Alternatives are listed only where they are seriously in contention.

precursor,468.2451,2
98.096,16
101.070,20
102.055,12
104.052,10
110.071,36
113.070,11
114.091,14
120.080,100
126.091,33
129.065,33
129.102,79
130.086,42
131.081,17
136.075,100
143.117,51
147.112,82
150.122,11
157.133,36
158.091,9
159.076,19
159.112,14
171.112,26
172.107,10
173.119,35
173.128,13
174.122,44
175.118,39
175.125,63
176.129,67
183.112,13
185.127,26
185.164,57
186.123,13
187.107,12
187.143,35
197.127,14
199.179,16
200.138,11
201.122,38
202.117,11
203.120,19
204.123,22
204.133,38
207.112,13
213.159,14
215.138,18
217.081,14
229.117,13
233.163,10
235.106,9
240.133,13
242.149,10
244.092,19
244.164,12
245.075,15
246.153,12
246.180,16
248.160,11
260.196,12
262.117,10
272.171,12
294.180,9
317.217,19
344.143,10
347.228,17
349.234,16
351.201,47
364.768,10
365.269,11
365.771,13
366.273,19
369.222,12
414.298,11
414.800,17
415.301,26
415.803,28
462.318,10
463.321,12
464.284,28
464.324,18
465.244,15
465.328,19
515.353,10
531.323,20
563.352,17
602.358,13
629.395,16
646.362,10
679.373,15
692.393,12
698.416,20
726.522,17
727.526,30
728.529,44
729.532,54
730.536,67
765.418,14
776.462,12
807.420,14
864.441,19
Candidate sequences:
1. AGDEVLFGK	confident, 99%
Formula: C42H66N10O14; Calculated mass: 934.4760 Da; Precursor error: -0.4 ppm; Matched intensity: 25%; Neutral mass: 934.476 Da
Annotated peaks: y1 147.112, y2 204.133, y3 351.201, y4 464.284, y5 563.352, y6 692.393, y7 807.420, y8 864.441, b2 129.065, b3 244.092, y1-H2O 129.102, y1-NH3 130.086, y2-H2O 186.123, y2-NH3 187.107, a2 101.070, DEV internal 344.143, immonium E 102.055, immonium F 120.080
Another precursor seems to contribute: GTFNVVAVK [z=2] - b2 159.076, y2 246.180, y3 317.217, y5 515.353, y6 629.395, y7 776.462

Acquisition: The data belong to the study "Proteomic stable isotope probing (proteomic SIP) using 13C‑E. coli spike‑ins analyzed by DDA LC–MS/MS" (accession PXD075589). Protein digestion was performed with trypsin. Precursors were fragmented using HCD; instrument: Orbitrap Fusion.